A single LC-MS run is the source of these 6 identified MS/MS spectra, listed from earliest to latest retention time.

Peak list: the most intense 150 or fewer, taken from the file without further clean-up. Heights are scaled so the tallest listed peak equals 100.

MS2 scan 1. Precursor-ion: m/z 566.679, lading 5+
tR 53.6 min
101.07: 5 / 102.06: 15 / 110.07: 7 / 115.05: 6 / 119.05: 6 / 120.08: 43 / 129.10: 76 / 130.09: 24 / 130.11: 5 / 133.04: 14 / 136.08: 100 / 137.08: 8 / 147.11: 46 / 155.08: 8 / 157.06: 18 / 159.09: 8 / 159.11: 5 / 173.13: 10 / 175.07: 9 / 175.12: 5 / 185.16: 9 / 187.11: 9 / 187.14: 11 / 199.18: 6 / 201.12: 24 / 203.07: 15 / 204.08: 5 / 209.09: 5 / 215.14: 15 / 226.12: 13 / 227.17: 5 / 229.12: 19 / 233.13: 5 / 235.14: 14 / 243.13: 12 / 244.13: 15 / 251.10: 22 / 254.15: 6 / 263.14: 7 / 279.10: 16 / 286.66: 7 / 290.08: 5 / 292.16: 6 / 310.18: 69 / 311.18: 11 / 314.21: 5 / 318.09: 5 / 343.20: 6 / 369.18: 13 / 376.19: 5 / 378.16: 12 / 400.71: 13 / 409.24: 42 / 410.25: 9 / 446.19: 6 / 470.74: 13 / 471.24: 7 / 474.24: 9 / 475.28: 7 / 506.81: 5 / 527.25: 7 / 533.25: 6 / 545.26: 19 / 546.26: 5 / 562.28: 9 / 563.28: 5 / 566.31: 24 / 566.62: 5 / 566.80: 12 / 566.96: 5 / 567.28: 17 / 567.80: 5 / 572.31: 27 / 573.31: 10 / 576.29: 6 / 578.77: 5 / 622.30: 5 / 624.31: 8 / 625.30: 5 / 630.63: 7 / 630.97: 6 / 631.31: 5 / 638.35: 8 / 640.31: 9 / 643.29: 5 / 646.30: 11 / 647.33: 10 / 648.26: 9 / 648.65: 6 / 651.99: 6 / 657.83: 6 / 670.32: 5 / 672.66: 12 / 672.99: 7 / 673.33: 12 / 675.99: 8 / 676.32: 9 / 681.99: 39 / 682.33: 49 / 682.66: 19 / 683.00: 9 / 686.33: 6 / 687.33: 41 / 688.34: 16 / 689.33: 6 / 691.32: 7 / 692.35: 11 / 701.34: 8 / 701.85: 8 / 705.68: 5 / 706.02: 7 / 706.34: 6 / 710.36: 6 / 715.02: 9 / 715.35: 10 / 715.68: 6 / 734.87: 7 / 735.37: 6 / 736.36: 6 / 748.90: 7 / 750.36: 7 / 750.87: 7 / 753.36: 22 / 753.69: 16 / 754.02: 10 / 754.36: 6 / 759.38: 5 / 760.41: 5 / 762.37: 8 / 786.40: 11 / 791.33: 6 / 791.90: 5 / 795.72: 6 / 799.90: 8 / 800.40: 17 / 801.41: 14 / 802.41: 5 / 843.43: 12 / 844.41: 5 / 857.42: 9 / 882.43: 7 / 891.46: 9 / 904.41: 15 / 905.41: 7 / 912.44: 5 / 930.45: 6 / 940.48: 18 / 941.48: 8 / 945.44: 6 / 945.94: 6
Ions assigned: imm E at 102.06, y1-H2O at 129.10, y1-NH3 at 130.09, y1-H2O 13C at 130.11, imm C(cam) at 133.04, imm Y at 136.08, imm Y 13C at 137.08, y1 at 147.11, PG internal at 155.08, VT-CO internal at 173.13, a2 at 175.07, TL-CO internal at 187.14, VT internal at 201.12, b2 at 203.07, TL internal at 215.14, LD internal at 229.12, YV-CO internal at 235.14, LE internal at 243.13, DK internal at 244.13, DY-CO internal at 251.10, PGV internal at 254.15, YV internal at 263.14, DY internal at 279.10, y4++ at 286.66, C(cam)E internal at 290.08, y2-H2O at 292.16, y2 at 310.18, y2 13C at 311.18, VTL internal at 314.21, b3 at 318.09, DKV internal at 343.20, PGVD internal at 369.18, VDY internal at 378.16, y3 at 409.24, y3 13C at 410.25, b4 at 446.19, y8++ at 470.74, b5-H2O at 527.25, b5 at 545.26, b5 13C at 546.26, y4 at 572.31, y4 13C at 573.31, b10-NH3++ at 578.77, b16+++ at 630.63, b16+++ 13C at 630.97, PGVDYV internal at 631.31, b6 at 646.30, b18+++ at 681.99, b18+++ 13C at 682.33, b18+++ 13C2 at 682.66, b18+++ 13C3 at 683.00, y5 at 687.33, y5 13C at 688.34, y5 13C2 at 689.33, b19+++ at 715.02, b19+++ 13C at 715.35, b19+++ 13C2 at 715.68, b7 at 759.38, y19+++ at 762.37, y6 at 786.40, y7 at 843.43, y8 at 940.48, y8 13C at 941.48
Leading candidate: SDDKVTLEERLDKAC(cam)EPGVDYVYK
Confidence in the match: very strong
Backbone bonds with an ion: 14 of 23

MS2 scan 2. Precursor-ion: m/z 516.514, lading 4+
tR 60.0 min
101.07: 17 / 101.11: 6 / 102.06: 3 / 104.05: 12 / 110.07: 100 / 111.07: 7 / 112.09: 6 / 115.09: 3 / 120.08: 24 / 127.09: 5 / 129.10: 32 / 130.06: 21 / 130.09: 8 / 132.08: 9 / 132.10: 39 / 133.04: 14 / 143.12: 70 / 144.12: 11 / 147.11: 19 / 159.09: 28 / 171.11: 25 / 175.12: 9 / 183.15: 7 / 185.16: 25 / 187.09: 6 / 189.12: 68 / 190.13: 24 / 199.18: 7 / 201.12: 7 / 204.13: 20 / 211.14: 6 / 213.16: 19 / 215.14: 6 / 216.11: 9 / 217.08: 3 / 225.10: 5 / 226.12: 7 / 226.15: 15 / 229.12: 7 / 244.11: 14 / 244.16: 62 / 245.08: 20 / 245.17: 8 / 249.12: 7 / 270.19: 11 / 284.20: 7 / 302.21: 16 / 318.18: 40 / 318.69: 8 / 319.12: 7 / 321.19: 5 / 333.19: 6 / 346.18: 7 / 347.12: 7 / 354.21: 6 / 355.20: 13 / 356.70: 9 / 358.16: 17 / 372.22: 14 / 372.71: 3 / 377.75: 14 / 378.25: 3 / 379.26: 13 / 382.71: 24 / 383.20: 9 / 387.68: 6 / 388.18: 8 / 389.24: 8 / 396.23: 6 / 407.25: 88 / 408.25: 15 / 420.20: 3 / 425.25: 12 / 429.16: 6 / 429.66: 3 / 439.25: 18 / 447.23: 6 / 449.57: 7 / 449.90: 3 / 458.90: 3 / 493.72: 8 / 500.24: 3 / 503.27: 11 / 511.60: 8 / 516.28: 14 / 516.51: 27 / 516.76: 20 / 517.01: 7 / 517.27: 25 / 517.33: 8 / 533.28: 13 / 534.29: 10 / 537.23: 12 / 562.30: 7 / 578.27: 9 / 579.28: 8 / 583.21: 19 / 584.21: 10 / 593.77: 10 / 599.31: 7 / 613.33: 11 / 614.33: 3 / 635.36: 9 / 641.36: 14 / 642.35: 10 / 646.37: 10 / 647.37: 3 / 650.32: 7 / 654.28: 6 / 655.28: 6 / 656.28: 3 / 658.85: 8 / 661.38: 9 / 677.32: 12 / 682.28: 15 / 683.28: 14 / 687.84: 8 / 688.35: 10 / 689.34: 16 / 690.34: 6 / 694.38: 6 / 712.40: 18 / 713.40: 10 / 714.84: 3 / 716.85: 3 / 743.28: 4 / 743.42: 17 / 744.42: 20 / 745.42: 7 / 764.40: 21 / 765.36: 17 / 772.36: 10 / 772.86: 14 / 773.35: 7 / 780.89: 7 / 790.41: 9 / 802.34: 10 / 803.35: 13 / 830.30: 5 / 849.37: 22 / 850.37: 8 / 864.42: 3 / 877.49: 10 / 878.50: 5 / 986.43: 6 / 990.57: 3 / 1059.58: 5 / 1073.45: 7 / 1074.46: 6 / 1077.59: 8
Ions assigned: imm Q at 101.07, imm K at 101.11, imm E at 102.06, imm M at 104.05, imm H at 110.07, imm H 13C at 111.07, imm R-NH3 at 112.09, b2-NH3++ at 127.09, y1-H2O at 129.10, y1-NH3 at 130.09, imm C(cam) at 133.04, y1 at 147.11, imm W at 159.09, LS internal at 201.12, b3++ at 204.13, DE-CO internal at 217.08, SH internal at 225.10, QP internal at 226.12, y2-H2O at 226.15, ID internal at 229.12, y2 at 244.16, DE internal at 245.08, y2 13C at 245.17, b2 at 270.19, b5++ at 318.18, b5++ 13C at 318.69, C(cam)W-CO internal at 319.12, C(cam)W internal at 347.12, y3-H2O at 354.21, y3-NH3 at 355.20, IDE internal at 358.16, y3 at 372.22, a3 at 379.26, b6++ at 382.71, b6++ 13C at 383.20, b3-H2O at 389.24, b3 at 407.25, b3 13C at 408.25, b7++ at 439.25, b11+++ at 458.90, y7++ at 493.72, y4 at 503.27, p++++ at 516.51, p++++ 13C at 516.76, p++++ 13C2 at 517.01, y8++ at 537.23, y9++ at 593.77, b5 at 635.36, y10++ at 650.32, b11++ at 687.84, p+++ at 688.35, y5 at 689.34, y5 13C at 690.34, y11++ at 714.84, b6 at 764.40, y12++ at 772.36, y12++ 13C at 772.86, y12++ 13C2 at 773.35, b12++ at 780.89, y6 at 849.37, y6 13C at 850.37, b7 at 877.49, b7 13C at 878.50, y7 at 986.43, b8 at 990.57, b9-H2O at 1059.58, y8 at 1073.45, y8 13C at 1074.46, b9 at 1077.59
Leading candidate: RLHIDEILSHC(cam)WMQPK
Confidence in the match: very strong
Backbone bonds with an ion: 14 of 15

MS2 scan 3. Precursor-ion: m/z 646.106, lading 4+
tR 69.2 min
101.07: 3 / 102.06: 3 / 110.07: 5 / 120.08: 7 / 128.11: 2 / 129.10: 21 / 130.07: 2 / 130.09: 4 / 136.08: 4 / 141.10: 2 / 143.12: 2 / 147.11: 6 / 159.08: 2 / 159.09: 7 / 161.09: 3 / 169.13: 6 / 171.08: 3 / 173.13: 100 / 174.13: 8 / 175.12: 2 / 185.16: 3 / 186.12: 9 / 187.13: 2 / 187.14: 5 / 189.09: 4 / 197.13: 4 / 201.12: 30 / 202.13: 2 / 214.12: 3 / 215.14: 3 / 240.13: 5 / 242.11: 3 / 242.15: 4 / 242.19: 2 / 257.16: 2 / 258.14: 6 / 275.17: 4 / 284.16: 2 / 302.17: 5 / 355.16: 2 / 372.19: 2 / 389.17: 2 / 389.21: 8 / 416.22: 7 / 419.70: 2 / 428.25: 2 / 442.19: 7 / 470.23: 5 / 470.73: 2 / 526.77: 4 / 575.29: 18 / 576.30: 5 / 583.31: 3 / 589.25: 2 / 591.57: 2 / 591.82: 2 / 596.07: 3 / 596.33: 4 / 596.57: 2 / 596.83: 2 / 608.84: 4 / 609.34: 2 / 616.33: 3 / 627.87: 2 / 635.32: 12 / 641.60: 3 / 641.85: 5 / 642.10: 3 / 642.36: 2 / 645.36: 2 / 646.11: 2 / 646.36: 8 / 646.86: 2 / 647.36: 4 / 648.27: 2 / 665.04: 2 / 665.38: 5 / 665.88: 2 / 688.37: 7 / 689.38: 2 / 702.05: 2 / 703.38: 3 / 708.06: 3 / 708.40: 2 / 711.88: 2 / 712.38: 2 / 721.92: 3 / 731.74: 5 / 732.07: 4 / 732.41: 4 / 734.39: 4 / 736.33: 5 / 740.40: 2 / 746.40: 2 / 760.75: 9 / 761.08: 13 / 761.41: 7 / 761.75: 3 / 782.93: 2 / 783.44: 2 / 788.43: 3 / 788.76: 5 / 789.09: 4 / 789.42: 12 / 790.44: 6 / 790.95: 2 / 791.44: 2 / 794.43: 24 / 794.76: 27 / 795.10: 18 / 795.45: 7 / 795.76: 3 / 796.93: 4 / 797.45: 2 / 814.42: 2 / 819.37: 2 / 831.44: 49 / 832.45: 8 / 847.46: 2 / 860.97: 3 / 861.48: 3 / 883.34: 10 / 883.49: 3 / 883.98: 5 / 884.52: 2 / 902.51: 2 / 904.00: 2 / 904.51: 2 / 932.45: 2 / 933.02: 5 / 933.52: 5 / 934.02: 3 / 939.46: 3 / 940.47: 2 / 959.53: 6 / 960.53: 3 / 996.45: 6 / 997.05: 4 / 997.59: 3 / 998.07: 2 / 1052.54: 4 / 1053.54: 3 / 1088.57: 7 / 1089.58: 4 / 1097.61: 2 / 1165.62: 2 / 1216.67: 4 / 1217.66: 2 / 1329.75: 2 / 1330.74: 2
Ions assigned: imm Q at 101.07, imm E at 102.06, imm H at 110.07, y1-H2O at 129.10, y1-NH3 at 130.09, y1 at 147.11, SA internal at 159.08, imm W at 159.09, TS-CO internal at 161.09, TS-H2O internal at 171.08, a2 at 173.13, a2 13C at 174.13, LT-CO internal at 187.14, TS internal at 189.09, LT-H2O internal at 197.13, b2 at 201.12, b2 13C at 202.13, LT internal at 215.14, LK internal at 242.19, y2-H2O at 257.16, y2-NH3 at 258.14, y2 at 275.17, b3-H2O at 284.16, b3 at 302.17, y3-NH3 at 372.19, TSAE internal at 389.17, y3 at 389.21, AEKV internal at 428.25, y4 at 575.29, y4 13C at 576.30, y21++++ at 596.07, y21++++ 13C at 596.33, y21++++ 13C2 at 596.57, y21++++ 13C3 at 596.83, y10++ at 608.84, y10++ 13C at 609.34, p-H2O++++ at 641.60, p-NH3++++ at 641.85, p-NH3++++ 13C at 642.10, y17+++ at 665.04, y11++ at 665.38, y11++ 13C at 665.88, y5 at 688.37, y5 13C at 689.38, y18+++ at 708.06, y18+++ 13C at 708.40, y12++ at 721.92, b20+++ at 731.74, b20+++ 13C at 732.07, b20+++ 13C2 at 732.41, y20+++ at 760.75, y20+++ 13C at 761.08, y20+++ 13C2 at 761.41, y20+++ 13C3 at 761.75, y6 at 789.42, y21+++ at 794.43, y21+++ 13C at 794.76, y21+++ 13C2 at 795.10, b16-H2O++ at 831.44, y7 at 902.51, y16++ at 933.02, y16++ 13C at 933.52, y16++ 13C2 at 934.02, y8 at 959.53, y8 13C at 960.53, y17++ at 997.05, y9 at 1088.57, y10 at 1216.67, y10 13C at 1217.66, y11 at 1329.75
Leading candidate: SLTSAEKVGEHILKEGLTIWNQK
Confidence in the match: very strong
Backbone bonds with an ion: 17 of 22

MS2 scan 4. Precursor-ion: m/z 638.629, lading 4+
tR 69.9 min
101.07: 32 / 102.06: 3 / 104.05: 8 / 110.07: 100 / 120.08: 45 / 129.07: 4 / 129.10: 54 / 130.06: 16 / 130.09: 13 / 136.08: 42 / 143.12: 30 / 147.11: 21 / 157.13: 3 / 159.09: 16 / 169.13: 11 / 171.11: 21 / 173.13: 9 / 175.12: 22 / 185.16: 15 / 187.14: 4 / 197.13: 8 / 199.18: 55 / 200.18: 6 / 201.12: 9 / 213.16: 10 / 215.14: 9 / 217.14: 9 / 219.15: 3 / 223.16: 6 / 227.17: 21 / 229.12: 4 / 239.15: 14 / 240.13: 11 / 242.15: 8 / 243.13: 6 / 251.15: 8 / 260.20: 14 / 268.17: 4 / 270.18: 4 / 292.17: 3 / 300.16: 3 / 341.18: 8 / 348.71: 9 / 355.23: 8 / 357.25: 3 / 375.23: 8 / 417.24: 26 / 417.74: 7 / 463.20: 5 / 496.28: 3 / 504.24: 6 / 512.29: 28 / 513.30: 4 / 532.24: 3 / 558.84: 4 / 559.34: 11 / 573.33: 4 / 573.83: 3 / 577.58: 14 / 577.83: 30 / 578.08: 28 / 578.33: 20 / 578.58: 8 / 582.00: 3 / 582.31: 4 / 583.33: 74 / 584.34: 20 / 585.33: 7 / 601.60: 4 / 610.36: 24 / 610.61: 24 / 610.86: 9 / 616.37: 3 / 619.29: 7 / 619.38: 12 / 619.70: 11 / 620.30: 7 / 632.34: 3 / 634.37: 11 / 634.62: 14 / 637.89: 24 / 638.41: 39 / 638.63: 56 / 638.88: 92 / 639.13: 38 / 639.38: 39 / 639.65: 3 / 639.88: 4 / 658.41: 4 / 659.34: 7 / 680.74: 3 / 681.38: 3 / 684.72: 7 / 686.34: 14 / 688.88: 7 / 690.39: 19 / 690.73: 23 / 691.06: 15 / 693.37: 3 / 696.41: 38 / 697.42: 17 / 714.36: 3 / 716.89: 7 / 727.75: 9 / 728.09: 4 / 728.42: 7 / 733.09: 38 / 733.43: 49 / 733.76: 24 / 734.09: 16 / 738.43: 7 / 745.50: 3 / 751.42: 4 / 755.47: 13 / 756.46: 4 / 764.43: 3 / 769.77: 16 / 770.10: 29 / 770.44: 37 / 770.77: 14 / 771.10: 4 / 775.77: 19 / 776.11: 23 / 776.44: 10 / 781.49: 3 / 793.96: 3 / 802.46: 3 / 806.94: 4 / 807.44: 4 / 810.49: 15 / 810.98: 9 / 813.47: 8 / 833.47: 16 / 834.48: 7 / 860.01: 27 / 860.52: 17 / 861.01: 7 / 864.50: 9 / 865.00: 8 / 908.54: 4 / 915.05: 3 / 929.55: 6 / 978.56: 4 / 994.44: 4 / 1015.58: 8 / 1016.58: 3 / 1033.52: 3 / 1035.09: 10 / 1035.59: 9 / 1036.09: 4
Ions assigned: imm Q at 101.07, imm H at 110.07, y1 at 175.12, a2 at 199.18, a2 13C at 200.18, b2 at 227.17, y5++ at 292.17, DLA internal at 300.16, y6++ at 348.71, b3 at 355.23, y3 at 375.23, y7++ at 417.24, y7++ 13C at 417.74, y4 at 512.29, y4 13C at 513.30, y10++ at 558.84, y5 at 583.33, y5 13C at 584.34, y5 13C2 at 585.33, y21++++ at 610.36, y21++++ 13C at 610.61, y21++++ 13C2 at 610.86, p-NH3++++ at 634.37, p-NH3++++ 13C at 634.62, p++++ at 638.63, p++++ 13C at 638.88, p++++ 13C2 at 639.13, p++++ 13C3 at 639.38, b18+++ at 680.74, y18+++ at 690.39, y18+++ 13C at 690.73, y18+++ 13C2 at 691.06, y6 at 696.41, y6 13C at 697.42, y19+++ at 733.09, y19+++ 13C at 733.43, y19+++ 13C2 at 733.76, y19+++ 13C3 at 734.09, y20+++ at 775.77, y20+++ 13C at 776.11, y20+++ 13C2 at 776.44, b14++ at 810.49, b14++ 13C at 810.98, y21+++ at 813.47, y7 at 833.47, y7 13C at 834.48, b15++ at 860.01, b15++ 13C at 860.52, b15++ 13C2 at 861.01, y15++ at 864.50, y15++ 13C at 865.00, y18++ at 1035.09, y18++ 13C at 1035.59, y18++ 13C2 at 1036.09
Leading candidate: ILQKNNLNLLRDLAVHIAHSLR
Confidence in the match: very strong
Backbone bonds with an ion: 13 of 21

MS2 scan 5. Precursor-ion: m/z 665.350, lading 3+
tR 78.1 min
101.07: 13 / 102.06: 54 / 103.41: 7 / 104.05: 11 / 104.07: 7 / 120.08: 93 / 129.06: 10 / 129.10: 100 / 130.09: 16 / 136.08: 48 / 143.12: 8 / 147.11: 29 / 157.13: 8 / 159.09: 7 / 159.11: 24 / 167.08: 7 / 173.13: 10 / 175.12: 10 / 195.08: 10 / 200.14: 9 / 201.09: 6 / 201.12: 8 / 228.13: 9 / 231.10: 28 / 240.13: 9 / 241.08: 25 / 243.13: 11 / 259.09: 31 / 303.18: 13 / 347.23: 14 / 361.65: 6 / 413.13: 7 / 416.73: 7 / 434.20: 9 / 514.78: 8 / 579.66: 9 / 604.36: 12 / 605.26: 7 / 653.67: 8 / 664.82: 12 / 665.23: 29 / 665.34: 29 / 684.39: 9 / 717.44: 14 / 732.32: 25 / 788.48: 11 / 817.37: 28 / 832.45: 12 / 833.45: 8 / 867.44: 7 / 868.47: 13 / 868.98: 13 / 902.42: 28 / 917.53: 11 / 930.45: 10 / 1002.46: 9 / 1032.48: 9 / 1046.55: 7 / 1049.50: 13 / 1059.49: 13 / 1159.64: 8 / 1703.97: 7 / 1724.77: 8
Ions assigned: a1 at 102.06, y1-H2O at 129.10, y1-NH3 at 130.09, imm Y at 136.08, y1 at 147.11, a2 at 231.10, b2-H2O at 241.08, b2 at 259.09, y3 at 347.23, b4-H2O at 413.13, y9-H2O++ at 514.78, y5 at 604.36, y6 at 717.44, y7 at 788.48, b7-H2O at 817.37, y15++ at 868.47, y15++ 13C at 868.98, y8 at 917.53, b8-H2O at 930.45, y9 at 1046.55, b9-H2O at 1059.49, y10 at 1159.64
Leading candidate: EEN(deam)GLKYIEEAIEKLSK
Confidence in the match: very strong
Backbone bonds with an ion: 9 of 16

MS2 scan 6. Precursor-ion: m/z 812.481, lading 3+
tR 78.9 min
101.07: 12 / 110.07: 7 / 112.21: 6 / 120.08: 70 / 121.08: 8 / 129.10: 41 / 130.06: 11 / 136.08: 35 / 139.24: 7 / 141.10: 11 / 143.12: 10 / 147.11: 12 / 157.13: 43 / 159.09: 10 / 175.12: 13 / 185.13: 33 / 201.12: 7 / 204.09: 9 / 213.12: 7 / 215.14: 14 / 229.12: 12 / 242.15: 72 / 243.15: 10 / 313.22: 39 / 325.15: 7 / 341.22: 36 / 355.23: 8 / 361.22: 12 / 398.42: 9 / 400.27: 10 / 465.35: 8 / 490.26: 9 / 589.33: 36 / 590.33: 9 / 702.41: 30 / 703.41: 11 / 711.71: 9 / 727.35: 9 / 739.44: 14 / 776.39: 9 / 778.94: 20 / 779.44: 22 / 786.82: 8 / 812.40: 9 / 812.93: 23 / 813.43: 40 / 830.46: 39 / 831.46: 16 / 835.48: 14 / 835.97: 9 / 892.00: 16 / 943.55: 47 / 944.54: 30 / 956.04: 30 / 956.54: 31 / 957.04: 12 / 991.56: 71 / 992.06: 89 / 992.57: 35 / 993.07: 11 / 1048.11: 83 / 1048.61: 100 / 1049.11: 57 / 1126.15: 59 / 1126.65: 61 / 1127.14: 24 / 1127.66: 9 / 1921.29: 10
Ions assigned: imm Q at 101.07, imm F at 120.08, imm F 13C at 121.08, y1-H2O at 129.10, y1 at 147.11, a2 at 157.13, imm W at 159.09, b2 at 185.13, b3 at 242.15, b3 13C at 243.15, a4 at 313.22, b4 at 341.22, QLI internal at 355.23, y6-H2O++ at 361.22, y3 at 400.27, y6 at 739.44, y13++ at 778.94, y13++ 13C at 779.44, y14++ at 835.48, y15++ at 892.00, y16++ at 956.04, y17++ at 991.56, y17++ 13C at 992.06, y17++ 13C2 at 992.57, y17++ 13C3 at 993.07, y18++ at 1048.11, y18++ 13C at 1048.61, y18++ 13C2 at 1049.11, y20++ at 1126.15, y20++ 13C at 1126.65
Leading candidate: ALGVLAQLIWSRALGFPLERPK
Confidence in the match: very strong
Backbone bonds with an ion: 11 of 21

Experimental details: This sample is of Homo sapiens origin. Conditions of this sample: material: ejaculated spermatozoa. Digestion of the proteins employed trypsin. Frag. method: HCD.